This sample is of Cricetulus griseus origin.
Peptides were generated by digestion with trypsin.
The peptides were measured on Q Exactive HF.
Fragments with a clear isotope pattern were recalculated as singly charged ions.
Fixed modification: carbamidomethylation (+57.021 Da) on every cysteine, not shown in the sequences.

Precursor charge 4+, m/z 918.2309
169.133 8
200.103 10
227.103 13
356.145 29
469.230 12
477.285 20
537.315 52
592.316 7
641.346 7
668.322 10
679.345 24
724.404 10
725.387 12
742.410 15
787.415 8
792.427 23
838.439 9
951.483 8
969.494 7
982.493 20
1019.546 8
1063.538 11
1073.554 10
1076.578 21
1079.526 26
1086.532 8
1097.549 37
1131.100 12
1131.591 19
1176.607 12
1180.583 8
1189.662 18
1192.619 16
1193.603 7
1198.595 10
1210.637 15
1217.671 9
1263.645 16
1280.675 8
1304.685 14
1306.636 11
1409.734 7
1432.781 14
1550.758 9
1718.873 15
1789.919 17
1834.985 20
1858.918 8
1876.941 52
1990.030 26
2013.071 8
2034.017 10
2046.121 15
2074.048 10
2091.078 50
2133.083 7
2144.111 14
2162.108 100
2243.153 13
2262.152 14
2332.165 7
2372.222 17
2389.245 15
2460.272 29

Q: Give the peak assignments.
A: 477.285 [y4], 592.316 [y5], 679.345 [y6], 792.427 [y7], 1019.546 [y9], 1076.578 [y10], 1189.662 [y11], 1304.685 [y12], 1432.781 [y13], 1718.873 [y16], 1789.919 [y17], 1876.941 [y18], 1990.030 [y19], 2091.078 [y20], 2162.108 [y21], 1131.100 [y22++], 2389.245 [y23], 2460.272 [y24], 742.410 [b7], 1097.549 [b10], 1210.637 [b11], 641.346 [b12++], 1409.734 [b13], 1858.918 [y18-H2O], 2074.048 [y20-NH3], 2144.111 [y21-H2O], 2243.153 [y22-H2O], 2372.222 [y23-NH3], 724.404 [b7-H2O], 725.387 [b7-NH3], 951.483 [b9-NH3], 1079.526 [b10-H2O], 1192.619 [b11-H2O], 1193.603 [b11-NH3], 1263.645 [b12-H2O], 200.103 [internal AQ], 227.103 [internal PE], 356.145 [internal PEE], 469.230 [internal PEEI], 668.322 [internal PEEIAQ]

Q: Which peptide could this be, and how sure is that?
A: {"QSKPVTTPEEIAQVATISANGDKDIGNIISDAMKK": 0.99}

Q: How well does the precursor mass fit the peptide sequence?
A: Computed m/z 918.2306, giving +0.4 ppm error.